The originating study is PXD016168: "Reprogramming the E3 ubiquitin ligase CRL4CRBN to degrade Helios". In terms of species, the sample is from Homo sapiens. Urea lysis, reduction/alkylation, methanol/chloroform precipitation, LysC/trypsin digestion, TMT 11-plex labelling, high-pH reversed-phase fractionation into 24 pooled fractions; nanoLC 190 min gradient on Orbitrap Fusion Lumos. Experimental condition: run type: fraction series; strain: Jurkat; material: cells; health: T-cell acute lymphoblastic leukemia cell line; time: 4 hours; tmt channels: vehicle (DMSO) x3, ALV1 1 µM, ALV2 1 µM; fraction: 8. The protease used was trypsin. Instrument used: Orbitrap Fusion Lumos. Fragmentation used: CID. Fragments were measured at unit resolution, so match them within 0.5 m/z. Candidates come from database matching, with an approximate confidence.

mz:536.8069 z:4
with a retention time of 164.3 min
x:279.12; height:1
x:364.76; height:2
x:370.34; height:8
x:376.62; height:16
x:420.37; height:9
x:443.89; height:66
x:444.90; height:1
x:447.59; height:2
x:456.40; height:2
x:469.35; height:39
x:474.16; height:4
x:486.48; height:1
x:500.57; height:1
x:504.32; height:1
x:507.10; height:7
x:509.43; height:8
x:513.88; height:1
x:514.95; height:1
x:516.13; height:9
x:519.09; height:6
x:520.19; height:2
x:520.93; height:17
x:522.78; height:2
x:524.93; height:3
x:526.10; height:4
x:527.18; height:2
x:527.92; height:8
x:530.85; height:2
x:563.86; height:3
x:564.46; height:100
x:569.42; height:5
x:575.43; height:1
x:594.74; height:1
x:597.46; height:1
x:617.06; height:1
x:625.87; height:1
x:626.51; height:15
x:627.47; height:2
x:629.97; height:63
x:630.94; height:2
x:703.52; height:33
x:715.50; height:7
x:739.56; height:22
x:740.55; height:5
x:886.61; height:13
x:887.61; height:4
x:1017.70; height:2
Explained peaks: 516.13 is y7²⁺; 564.46 is y8²⁺; 376.62 is y8³⁺; 629.97 is y9²⁺; 420.37 is y9³⁺; 703.52 is y10²⁺; 469.35 is y10³⁺; 526.10 is y12³⁺; 456.40 is b2; 569.42 is b3; 626.51 is b4; 739.56 is b5; 370.34 is b5²⁺; 886.61 is b6; 443.89 is b6²⁺; 1017.70 is b7; 509.43 is b7²⁺; 627.47 is b4 iso1; 740.55 is b5 iso1; 887.61 is b6 iso1
Interpretation: (tmt)-LILGLM(ox)MPPAHYDAK(tmt), secure
Modified residues: a TMT 6/10/11-plex tag on the N-terminus, oxidation on M6 and a TMT 6/10/11-plex tag on K15
Formula: C93[13C]8H164N20[15N]2O24S2
Monoisotopic mass: 2143.1939 Da
Mass error: +2.1 ppm
Intensity explained: 84%
Cleavages seen: 7 of 14
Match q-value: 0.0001
Residues whose order the peaks leave open: L1-I2, P9-K15